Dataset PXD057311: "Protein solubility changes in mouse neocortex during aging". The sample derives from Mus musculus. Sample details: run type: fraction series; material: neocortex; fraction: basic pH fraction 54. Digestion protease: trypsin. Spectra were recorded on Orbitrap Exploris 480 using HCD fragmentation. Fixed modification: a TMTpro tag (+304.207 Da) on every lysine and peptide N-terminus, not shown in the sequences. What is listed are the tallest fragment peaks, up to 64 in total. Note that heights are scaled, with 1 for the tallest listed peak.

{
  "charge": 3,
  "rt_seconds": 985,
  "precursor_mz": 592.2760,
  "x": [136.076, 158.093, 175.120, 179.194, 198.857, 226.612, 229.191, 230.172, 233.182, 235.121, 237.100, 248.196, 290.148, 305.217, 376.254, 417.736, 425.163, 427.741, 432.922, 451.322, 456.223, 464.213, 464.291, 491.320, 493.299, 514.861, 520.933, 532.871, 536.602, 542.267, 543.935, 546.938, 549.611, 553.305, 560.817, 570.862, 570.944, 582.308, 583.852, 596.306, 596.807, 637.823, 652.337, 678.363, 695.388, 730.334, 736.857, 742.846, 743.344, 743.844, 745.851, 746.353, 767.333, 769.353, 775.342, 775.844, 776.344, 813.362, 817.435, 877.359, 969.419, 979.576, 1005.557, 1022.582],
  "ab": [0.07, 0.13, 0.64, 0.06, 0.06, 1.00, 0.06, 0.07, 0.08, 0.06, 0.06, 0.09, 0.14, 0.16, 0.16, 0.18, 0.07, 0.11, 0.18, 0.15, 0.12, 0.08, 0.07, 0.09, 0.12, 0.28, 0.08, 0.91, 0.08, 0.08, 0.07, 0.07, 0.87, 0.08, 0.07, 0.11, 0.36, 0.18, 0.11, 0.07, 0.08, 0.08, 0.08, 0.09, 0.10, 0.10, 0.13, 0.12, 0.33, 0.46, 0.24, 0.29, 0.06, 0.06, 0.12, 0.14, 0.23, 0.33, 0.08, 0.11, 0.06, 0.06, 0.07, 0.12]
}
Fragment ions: 175.120 [y1 +R] | 290.148 [y2 +D] | 376.254 [b1 +A] | 678.363 [b4 +MGN] | 417.736 [b5++ +R] | 596.306 [b8++ +PME] | 743.344 [b10++ +M(+15.99)M(+15.99)] | 158.093 [y1-NH3] | 877.359 [y7-CH4SO] | 817.435 [b5-NH3] | 570.944 [prec-CH4SO+++] | 305.217 [tag ion] | 596.807 [b8++ 13C] | 743.844 [b10++ 13C]
Assignment: AMGNRPMEM(+15.99)M(+15.99)DR
Posterior probability: 0.75
Other possibilities: AMGNRPM(+15.99)EM(+15.99)MDR (confidence 0.15); AMGNRPM(+15.99)EMM(+15.99)DR (confidence 0.10)
Localization is not certain.
Measured neutral mass: 1773.806 Da